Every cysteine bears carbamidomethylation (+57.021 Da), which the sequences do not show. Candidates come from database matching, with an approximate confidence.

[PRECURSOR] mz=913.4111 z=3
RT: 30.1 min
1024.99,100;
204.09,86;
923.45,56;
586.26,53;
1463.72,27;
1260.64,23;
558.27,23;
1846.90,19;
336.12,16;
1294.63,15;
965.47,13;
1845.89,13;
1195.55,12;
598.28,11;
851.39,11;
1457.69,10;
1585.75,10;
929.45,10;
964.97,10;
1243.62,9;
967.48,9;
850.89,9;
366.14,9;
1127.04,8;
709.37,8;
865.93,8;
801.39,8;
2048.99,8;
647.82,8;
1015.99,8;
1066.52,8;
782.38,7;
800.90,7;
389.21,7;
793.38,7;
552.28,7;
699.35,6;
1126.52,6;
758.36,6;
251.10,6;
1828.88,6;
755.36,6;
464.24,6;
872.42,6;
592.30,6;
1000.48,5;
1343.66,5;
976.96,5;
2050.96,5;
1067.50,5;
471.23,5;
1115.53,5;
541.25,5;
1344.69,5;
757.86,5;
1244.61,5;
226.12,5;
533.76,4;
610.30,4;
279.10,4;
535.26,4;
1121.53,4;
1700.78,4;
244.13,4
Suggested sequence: DYGLHPVFHEVYGAN(HexNAc2Hex3)K
Confidence: 0.90
Mods: an N-glycan of composition HexNAc2Hex3 on N15 | Chemical formula: C120H176N24O49 | Mass error: +3.5 ppm | Protein match: Transferrin (LOC113509694, Q6UQ29) | Observed mass: 2737.211 Da
Identified fragments: HexNAc 204.09 | y2-NH3 244.13 | a2 251.10 | b2 279.10 | b3 336.12 | HexHexNAc 366.14 | y4 389.21 | int YGLH 471.23 | b9^2 533.76 | y5-NH3 535.26 | y5 552.28 | a5 558.27 | b5 586.26 | b10^2 598.28 | int PVFHE 610.30 | b11^2 647.82 | y12^2 699.35 | int PVFHEV 709.37 | b13^2 757.86 | b13^2+i 758.36 | b7 782.38 | b14^2 793.38 | y15^2 865.93 | Y0^2 923.45 | b8 929.45 | Y1^2 1024.99 | b9 1066.52 | Y2^2 1126.52 | b10 1195.55 | y11-NH3 1243.62 | y11 1260.64 | b11 1294.63 | b12 1457.69 | b14 1585.75 | Y0 1845.89 | Y0+i 1846.90 | Y1 2048.99

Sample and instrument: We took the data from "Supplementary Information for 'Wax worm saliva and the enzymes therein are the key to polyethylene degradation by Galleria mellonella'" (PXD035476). Taxon: Galleria mellonella. The study asks whether wax worm (Galleria mellonella larva) saliva and its enzymes oxidize and depolymerize polyethylene. Saliva proteins were profiled by shotgun proteomics, and fractions from size exclusion and ion exchange chromatography were analysed to narrow down candidate oxidases. Experimental condition: material: saliva; time: larva; medium: beeswax. Protein digestion was performed with trypsin. Instrument of acquisition: Q Exactive HF.